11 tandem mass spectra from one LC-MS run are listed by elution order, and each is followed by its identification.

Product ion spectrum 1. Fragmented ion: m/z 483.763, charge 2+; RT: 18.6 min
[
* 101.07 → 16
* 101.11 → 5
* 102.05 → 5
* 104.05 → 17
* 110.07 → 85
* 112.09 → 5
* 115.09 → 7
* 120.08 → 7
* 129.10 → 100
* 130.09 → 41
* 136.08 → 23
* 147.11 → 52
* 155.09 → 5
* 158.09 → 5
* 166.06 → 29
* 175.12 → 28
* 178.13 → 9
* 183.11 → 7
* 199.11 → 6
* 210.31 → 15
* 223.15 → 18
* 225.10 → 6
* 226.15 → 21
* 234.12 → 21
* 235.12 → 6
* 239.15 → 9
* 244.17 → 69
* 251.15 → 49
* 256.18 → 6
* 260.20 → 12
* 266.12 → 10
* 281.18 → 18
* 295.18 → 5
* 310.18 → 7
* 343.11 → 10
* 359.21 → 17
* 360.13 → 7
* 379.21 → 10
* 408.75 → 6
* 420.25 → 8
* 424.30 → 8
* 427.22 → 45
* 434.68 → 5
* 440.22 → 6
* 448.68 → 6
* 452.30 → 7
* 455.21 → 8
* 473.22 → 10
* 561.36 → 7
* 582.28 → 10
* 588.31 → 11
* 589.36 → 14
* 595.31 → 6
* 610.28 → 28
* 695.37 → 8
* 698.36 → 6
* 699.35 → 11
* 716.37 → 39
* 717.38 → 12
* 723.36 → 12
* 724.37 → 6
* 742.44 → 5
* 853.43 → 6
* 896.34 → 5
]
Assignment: LHQC[+71.0371]GLPK
Estimated probability: 0.90
Annotation: 147.11 [y1 +K] | 244.17 [y2 +P] | 588.31 [y5 +C[+71.0371]GL] | 716.37 [y6 +Q] | 853.43 [y7 +H] | 427.22 [y7++] | 251.15 [b2 +LH] | 379.21 [b3 +Q] | 610.28 [b5 +C[+71.0371]G] | 723.36 [b6 +L] | 129.10 [y1-H2O] | 130.09 [y1-NH3] | 226.15 [y2-H2O] | 699.35 [y6-NH3] | 223.15 [a2] | 582.28 [a5] | 695.37 [a6] | 266.12 [internal HQ] | 360.13 [internal QC[+71.0371]G] | 473.22 [internal QC[+71.0371]GL] | 101.07 [imm. Q] | 101.11 [imm. K] | 110.07 [imm. H]

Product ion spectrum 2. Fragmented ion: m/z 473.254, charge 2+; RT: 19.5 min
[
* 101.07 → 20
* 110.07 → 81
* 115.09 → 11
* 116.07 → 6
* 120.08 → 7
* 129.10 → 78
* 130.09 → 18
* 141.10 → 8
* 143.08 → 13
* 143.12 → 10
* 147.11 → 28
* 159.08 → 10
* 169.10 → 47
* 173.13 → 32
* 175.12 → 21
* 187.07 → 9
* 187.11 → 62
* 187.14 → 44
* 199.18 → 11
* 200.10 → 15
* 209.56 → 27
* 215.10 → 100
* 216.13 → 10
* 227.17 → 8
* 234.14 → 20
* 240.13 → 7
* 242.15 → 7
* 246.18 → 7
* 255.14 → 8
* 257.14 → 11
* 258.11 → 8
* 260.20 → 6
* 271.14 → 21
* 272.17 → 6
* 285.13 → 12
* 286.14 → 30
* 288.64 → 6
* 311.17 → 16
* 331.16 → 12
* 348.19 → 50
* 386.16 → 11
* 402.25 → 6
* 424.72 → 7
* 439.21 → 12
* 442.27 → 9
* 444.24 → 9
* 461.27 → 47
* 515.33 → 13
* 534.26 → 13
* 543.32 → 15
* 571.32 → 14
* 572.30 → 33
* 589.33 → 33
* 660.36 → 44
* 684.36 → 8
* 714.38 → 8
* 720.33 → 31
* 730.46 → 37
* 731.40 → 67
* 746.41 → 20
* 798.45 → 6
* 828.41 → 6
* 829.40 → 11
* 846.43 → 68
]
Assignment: VDAAQLNSK
Estimated probability: 0.99
PTMs: none; Chemical formula: C39H68N12O15; Bond coverage: 8 of 8; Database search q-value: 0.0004
Annotation: 147.11 [y1 +K] | 234.14 [y2 +S] | 348.19 [y3 +N] | 461.27 [y4 +L] | 589.33 [y5 +Q] | 660.36 [y6 +A] | 731.40 [y7 +A] | 846.43 [y8 +D] | 215.10 [b2 +VD] | 286.14 [b3 +A] | 129.10 [y1-H2O] | 130.09 [y1-NH3] | 216.13 [y2-H2O] | 331.16 [y3-NH3] | 444.24 [y4-NH3] | 571.32 [y5-H2O] | 572.30 [y5-NH3] | 714.38 [y7-NH3] | 828.41 [y8-H2O] | 829.40 [y8-NH3] | 187.11 [a2] | 115.09 [internal AA-CO] | 143.08 [internal AA] | 159.08 [internal DA-CO] | 187.07 [internal DA] | 200.10 [internal AQ] | 242.15 [internal QL] | 258.11 [internal DAA] | 271.14 [internal AAQ] | 386.16 [internal DAAQ] | 101.07 [imm. Q]

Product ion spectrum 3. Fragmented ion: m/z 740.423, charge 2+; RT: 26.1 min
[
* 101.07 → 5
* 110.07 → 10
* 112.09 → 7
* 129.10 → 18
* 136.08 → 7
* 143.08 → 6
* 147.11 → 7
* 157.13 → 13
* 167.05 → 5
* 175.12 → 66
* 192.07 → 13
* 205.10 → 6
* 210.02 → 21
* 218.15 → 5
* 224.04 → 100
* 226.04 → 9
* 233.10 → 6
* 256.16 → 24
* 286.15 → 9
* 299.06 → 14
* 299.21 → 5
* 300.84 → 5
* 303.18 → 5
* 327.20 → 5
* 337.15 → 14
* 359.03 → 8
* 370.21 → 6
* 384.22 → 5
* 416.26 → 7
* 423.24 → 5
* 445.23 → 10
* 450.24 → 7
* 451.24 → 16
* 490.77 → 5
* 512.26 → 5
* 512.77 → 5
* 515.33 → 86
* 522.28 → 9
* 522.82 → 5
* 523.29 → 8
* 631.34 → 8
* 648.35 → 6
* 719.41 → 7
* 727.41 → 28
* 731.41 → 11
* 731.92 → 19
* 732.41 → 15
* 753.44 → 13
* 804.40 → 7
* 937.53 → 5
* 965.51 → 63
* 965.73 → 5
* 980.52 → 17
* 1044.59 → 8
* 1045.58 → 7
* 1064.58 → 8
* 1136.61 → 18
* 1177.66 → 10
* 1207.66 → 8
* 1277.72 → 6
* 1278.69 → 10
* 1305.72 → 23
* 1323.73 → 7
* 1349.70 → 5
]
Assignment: IAAAGVNRPDVLQR
Estimated probability: 0.99
PTMs: none; Chemical formula: C63H110N22O19; Bond coverage: 9 of 13; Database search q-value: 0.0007
Annotation: 175.12 [y1 +R] | 303.18 [y2 +Q] | 416.26 [y3 +L] | 515.33 [y4 +V] | 727.41 [y6 +PD] | 648.35 [y12++] | 256.16 [b3 +IAA] | 327.20 [b4 +A] | 384.22 [b5 +G] | 753.44 [b8 +VNR] | 965.51 [b10 +PD] | 1064.58 [b11 +V] | 1177.66 [b12 +L] | 1305.72 [b13 +Q] | 286.15 [y2-NH3] | 980.52 [y8-NH3] | 490.77 [y8-NH3++] | 1136.61 [y10-NH3] | 1207.66 [y11-NH3] | 1278.69 [y12-NH3] | 157.13 [a2] | 299.21 [a4] | 1277.72 [a13] | 731.41 [p-H2O++] | 143.08 [internal AA] | 101.07 [imm. Q] | 112.09 [imm. R-NH3] | 731.92 [p-H2O++ isotope]

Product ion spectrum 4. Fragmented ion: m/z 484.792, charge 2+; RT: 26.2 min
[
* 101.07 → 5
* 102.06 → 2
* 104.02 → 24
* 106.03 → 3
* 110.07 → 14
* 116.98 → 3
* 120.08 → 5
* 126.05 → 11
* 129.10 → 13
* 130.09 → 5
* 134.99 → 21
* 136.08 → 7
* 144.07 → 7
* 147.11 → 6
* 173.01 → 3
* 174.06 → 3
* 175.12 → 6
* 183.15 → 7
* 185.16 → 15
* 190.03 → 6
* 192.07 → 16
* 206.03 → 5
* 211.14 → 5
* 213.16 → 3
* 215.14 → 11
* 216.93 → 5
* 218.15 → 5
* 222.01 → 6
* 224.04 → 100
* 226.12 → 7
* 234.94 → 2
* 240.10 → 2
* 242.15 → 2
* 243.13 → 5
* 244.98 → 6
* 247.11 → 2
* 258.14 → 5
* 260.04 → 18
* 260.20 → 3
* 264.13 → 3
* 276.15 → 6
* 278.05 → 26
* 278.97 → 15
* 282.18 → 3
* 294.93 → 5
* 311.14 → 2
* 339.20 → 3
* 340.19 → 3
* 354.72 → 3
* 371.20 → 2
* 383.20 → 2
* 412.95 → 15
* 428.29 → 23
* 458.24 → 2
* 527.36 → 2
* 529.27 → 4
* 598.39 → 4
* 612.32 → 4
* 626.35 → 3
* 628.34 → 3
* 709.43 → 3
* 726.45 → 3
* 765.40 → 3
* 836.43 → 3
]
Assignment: LEQAVPLAK
Estimated probability: 0.90
PTMs: none; Chemical formula: C44H77N11O13; Bond coverage: 6 of 8; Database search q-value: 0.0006
Annotation: 147.11 [y1 +K] | 218.15 [y2 +A] | 428.29 [y4 +PL] | 527.36 [y5 +V] | 598.39 [y6 +A] | 726.45 [y7 +Q] | 243.13 [b2 +LE] | 129.10 [y1-H2O] | 130.09 [y1-NH3] | 709.43 [y7-NH3] | 215.14 [a2] | 101.07 [imm. Q] | 102.06 [imm. E]

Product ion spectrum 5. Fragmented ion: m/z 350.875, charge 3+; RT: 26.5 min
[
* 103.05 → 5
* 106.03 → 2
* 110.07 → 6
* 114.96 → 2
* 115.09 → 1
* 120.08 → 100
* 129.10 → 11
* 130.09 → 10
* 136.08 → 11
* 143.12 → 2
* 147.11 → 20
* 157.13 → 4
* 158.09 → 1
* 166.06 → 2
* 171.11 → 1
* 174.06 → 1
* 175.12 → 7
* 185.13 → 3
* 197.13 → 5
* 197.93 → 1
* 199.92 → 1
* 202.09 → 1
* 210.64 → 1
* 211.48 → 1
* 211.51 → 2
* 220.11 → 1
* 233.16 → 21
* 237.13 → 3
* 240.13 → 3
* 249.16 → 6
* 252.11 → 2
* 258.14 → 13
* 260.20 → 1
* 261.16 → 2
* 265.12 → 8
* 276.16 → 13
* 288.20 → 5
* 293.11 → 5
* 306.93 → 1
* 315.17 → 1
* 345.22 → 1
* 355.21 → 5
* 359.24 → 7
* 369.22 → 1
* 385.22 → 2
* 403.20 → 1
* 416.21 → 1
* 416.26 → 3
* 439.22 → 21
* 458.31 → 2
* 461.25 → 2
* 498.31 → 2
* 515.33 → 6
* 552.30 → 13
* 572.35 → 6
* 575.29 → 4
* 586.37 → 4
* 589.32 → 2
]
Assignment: ELVHNVALR
Estimated probability: 0.90
PTMs: none; Chemical formula: C46H79N15O13; Bond coverage: 6 of 8; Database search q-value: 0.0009
Annotation: 175.12 [y1 +R] | 288.20 [y2 +L] | 359.24 [y3 +A] | 458.31 [y4 +V] | 572.35 [y5 +N] | 355.21 [y6++ +H] | 240.13 [b4++] | 158.09 [y1-NH3] | 461.25 [b4-H2O] | 575.29 [b5-H2O] | 110.07 [imm. H]

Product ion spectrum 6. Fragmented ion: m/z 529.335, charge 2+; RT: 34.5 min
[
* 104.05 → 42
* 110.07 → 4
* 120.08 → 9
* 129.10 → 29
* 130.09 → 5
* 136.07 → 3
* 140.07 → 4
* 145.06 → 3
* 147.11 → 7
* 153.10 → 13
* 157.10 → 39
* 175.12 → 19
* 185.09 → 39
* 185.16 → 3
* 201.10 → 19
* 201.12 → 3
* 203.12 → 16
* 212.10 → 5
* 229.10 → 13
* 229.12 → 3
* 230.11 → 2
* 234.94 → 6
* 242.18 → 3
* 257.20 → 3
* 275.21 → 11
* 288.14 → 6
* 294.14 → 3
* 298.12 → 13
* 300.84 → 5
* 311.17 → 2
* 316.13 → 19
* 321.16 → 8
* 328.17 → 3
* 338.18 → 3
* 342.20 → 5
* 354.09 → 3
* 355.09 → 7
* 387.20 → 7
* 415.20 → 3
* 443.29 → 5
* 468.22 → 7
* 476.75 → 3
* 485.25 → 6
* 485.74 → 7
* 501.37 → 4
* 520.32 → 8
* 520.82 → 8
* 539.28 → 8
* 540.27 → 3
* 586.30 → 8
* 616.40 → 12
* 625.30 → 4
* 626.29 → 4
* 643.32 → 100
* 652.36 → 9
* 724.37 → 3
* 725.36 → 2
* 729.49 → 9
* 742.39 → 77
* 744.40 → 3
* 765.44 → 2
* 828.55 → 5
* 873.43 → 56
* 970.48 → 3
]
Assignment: QTVIDLIKK
Estimated probability: 0.90
PTMs: none; Chemical formula: C48H88N12O14; Bond coverage: 6 of 8; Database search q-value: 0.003
Annotation: 147.11 [y1 +K] | 275.21 [y2 +K] | 501.37 [y4 +LI] | 616.40 [y5 +D] | 729.49 [y6 +I] | 828.55 [y7 +V] | 230.11 [b2 +QT] | 129.10 [y1-H2O] | 130.09 [y1-NH3] | 257.20 [y2-H2O] | 212.10 [b2-H2O] | 311.17 [b3-H2O] | 539.28 [b5-H2O] | 540.27 [b5-NH3] | 652.36 [b6-H2O] | 765.44 [b7-H2O] | 520.32 [p-H2O++] | 520.82 [p-NH3++]
Likely also present: SPMVGTFYR, charge 2, m/z 529.26; its peaks: 175.12 [y1] | 185.09 [b2] | 316.13 [b3] | 338.18 [y2] | 415.20 [b4] | 485.25 [y3] | 586.30 [y4] | 643.32 [y5] | 742.39 [y6] | 873.43 [y7] | 970.48 [y8]

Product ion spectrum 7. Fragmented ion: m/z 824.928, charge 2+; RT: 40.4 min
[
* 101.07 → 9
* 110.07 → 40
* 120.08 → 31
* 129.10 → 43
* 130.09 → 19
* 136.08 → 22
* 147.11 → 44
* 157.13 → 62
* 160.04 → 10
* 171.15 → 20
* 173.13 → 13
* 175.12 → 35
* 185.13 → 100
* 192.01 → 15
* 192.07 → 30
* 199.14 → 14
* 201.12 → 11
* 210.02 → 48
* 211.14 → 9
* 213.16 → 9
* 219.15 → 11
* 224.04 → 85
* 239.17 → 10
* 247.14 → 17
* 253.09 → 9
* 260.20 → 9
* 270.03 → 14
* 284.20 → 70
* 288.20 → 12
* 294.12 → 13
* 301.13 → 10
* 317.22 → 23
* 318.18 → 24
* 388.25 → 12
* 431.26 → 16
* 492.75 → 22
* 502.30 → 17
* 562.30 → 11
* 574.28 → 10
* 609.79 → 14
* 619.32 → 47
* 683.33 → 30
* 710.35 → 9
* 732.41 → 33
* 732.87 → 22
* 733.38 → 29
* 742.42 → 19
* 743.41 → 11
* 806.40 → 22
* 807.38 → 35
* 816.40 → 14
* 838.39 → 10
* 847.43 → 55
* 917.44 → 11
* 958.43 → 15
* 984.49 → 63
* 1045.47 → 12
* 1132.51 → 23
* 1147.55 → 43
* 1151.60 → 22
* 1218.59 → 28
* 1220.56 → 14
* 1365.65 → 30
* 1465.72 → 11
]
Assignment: AIVFAYHDIGC[+71.0371]AGLK
Estimated probability: 0.90
Annotation: 147.11 [y1 +K] | 260.20 [y2 +L] | 317.22 [y3 +G] | 388.25 [y4 +A] | 562.30 [y5 +C[+71.0371]] | 619.32 [y6 +G] | 732.41 [y7 +I] | 847.43 [y8 +D] | 984.49 [y9 +H] | 492.75 [y9++] | 1147.55 [y10 +Y] | 574.28 [y10++] | 1218.59 [y11 +A] | 609.79 [y11++] | 1365.65 [y12 +F] | 683.33 [y12++] | 732.87 [y13++ +V] | 185.13 [b2 +AI] | 284.20 [b3 +V] | 431.26 [b4 +F] | 502.30 [b5 +A] | 917.44 [b8 +YHD] | 129.10 [y1-H2O] | 130.09 [y1-NH3] | 157.13 [a2] | 213.16 [internal IV] | 219.15 [internal VF-CO] | 247.14 [internal VF] | 253.09 [internal HD] | 301.13 [internal YH] | 318.18 [internal VFA] | 110.07 [imm. H] | 120.08 [imm. F] | 136.08 [imm. Y]

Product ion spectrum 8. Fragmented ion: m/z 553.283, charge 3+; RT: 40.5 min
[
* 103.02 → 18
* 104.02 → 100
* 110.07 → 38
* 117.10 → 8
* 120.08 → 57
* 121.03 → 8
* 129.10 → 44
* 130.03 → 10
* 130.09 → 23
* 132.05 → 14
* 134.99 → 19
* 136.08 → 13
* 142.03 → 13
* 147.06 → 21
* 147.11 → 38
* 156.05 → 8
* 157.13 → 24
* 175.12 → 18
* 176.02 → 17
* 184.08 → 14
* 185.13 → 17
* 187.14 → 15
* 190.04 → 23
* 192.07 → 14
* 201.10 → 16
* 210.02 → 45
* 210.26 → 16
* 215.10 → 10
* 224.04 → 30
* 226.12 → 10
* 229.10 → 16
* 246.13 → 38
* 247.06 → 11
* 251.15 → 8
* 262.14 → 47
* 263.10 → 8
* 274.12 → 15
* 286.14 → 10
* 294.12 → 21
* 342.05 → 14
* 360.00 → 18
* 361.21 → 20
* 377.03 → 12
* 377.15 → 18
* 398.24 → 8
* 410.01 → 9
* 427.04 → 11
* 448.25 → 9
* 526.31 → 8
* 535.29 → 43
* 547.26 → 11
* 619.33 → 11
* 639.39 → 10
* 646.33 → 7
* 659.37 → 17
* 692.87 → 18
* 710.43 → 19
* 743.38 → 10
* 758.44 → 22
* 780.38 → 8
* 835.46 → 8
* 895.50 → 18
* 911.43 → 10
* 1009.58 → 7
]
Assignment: VC[+71.0371]FNDLHVNALVDK
Estimated probability: 0.90
Annotation: 147.11 [y1 +K] | 262.14 [y2 +D] | 361.21 [y3 +V] | 659.37 [y6 +NAL] | 758.44 [y7 +V] | 895.50 [y8 +H] | 448.25 [y8++] | 619.33 [y11++ +NDL] | 692.87 [y12++ +F] | 274.12 [b2 +VC[+71.0371]] | 129.10 [y1-H2O] | 130.09 [y1-NH3] | 246.13 [a2] | 377.15 [internal FND] | 398.24 [internal VNAL] | 110.07 [imm. H] | 120.08 [imm. F]

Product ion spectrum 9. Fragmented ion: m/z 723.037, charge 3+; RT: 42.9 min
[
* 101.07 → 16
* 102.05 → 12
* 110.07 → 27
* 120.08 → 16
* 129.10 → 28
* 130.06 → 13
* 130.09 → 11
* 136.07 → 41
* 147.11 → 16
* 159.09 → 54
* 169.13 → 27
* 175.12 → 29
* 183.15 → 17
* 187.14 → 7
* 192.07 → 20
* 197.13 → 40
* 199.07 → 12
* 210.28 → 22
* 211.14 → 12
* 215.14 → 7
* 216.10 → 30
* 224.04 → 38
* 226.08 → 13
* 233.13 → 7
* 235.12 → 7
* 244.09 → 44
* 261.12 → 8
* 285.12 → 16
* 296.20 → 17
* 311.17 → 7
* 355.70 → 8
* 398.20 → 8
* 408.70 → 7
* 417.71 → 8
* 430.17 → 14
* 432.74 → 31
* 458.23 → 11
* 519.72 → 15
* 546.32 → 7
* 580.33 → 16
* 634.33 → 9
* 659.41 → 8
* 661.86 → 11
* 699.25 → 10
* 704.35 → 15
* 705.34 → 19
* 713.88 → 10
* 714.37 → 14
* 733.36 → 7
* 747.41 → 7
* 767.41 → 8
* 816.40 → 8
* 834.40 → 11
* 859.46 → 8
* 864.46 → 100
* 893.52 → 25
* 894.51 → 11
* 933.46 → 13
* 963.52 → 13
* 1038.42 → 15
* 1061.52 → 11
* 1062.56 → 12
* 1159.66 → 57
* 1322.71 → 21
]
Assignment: NEWSNTIYPVVPGHEIVGR
Estimated probability: 0.99
PTMs: none; Chemical formula: C98H147N27O29; Bond coverage: 8 of 18; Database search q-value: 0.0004
Annotation: 175.12 [y1 +R] | 355.70 [y6++] | 767.41 [y7 +G] | 864.46 [y8 +P] | 432.74 [y8++] | 1159.66 [y11 +PVV] | 580.33 [y11++] | 1322.71 [y12 +Y] | 661.86 [y12++] | 244.09 [b2 +NE] | 430.17 [b3 +W] | 226.08 [b2-H2O] | 216.10 [a2] | 169.13 [internal PV-CO] | 187.14 [internal TI-CO] | 197.13 [internal PV] | 215.14 [internal TI] | 233.13 [internal YP-CO] | 261.12 [internal YP] | 296.20 [internal PVV] | 102.05 [imm. E] | 110.07 [imm. H] | 136.07 [imm. Y] | 159.09 [imm. W]
Likely also present: RGDYLGATVQVIPHITNAIK, charge 3, m/z 722.74; its peaks: 147.11 [y1] | 546.32 [y5] | 659.41 [y6] | 733.36 [b7] | 834.40 [b8]

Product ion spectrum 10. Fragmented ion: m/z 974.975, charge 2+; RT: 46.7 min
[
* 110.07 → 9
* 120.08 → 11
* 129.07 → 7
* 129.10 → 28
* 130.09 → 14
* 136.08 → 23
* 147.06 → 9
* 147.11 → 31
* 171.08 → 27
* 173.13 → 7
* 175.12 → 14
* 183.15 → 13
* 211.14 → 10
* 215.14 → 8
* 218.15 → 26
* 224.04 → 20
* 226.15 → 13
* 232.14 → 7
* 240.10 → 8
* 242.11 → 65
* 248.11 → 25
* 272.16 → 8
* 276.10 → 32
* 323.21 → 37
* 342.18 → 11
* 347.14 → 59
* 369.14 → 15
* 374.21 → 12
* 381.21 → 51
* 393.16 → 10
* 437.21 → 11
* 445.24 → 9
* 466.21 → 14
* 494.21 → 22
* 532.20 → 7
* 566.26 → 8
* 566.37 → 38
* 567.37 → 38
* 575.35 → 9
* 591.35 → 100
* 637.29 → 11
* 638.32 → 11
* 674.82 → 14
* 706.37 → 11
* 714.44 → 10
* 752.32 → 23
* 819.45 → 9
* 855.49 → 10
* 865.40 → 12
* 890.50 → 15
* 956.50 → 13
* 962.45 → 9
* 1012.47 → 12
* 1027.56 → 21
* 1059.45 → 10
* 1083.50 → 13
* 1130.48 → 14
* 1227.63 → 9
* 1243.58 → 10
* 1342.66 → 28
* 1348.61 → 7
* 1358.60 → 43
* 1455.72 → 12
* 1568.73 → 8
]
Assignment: TC[+71.0371]AFIDAEHALDPIYAK
Estimated probability: 0.90
Annotation: 147.11 [y1 +K] | 218.15 [y2 +A] | 381.21 [y3 +Y] | 591.35 [y5 +PI] | 706.37 [y6 +D] | 819.45 [y7 +L] | 890.50 [y8 +A] | 1027.56 [y9 +H] | 1227.63 [y11 +AE] | 1342.66 [y12 +D] | 1455.72 [y13 +I] | 276.10 [b2 +TC[+71.0371]] | 347.14 [b3 +A] | 494.21 [b4 +F] | 1059.45 [b9] | 1130.48 [b10 +A] | 1243.58 [b11 +L] | 1358.60 [b12 +D] | 1568.73 [b14 +PI] | 129.10 [y1-H2O] | 130.09 [y1-NH3] | 248.11 [a2] | 466.21 [a4] | 183.15 [internal PI-CO] | 211.14 [internal PI] | 374.21 [internal PIY] | 393.16 [internal C[+71.0371]AF] | 437.21 [internal HALD] | 445.24 [internal PIYA] | 110.07 [imm. H] | 120.08 [imm. F] | 136.08 [imm. Y]

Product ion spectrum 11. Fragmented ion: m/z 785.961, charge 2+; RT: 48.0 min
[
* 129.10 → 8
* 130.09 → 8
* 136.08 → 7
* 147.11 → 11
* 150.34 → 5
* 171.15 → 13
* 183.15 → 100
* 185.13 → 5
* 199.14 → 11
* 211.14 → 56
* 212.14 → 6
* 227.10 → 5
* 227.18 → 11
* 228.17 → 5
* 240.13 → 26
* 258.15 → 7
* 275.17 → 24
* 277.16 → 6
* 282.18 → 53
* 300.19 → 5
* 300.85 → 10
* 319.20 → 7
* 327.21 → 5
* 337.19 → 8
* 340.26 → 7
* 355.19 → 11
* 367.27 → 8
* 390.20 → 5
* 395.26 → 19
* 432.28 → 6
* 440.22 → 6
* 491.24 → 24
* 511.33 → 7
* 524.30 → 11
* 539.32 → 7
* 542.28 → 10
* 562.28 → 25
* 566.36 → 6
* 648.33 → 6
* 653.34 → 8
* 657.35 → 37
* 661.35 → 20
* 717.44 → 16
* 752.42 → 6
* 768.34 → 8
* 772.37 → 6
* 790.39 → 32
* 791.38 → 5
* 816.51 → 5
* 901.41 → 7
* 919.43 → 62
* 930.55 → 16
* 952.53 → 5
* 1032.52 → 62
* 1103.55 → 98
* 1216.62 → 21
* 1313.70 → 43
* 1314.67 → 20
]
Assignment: VVTNNLNVATLLTAK
Estimated probability: 0.90
PTMs: none; Chemical formula: C69H123N19O22; Bond coverage: 8 of 14; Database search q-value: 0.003
Annotation: 147.11 [y1 +K] | 319.20 [y3 +TA] | 432.28 [y4 +L] | 717.44 [y7 +ATL] | 816.51 [y8 +V] | 930.55 [y9 +N] | 199.14 [b2 +VV] | 300.19 [b3 +T] | 129.10 [y1-H2O] | 130.09 [y1-NH3] | 282.18 [b3-H2O] | 171.15 [a2]

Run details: Proteins were digested with trypsin. Instrument of acquisition: Q Exactive HF.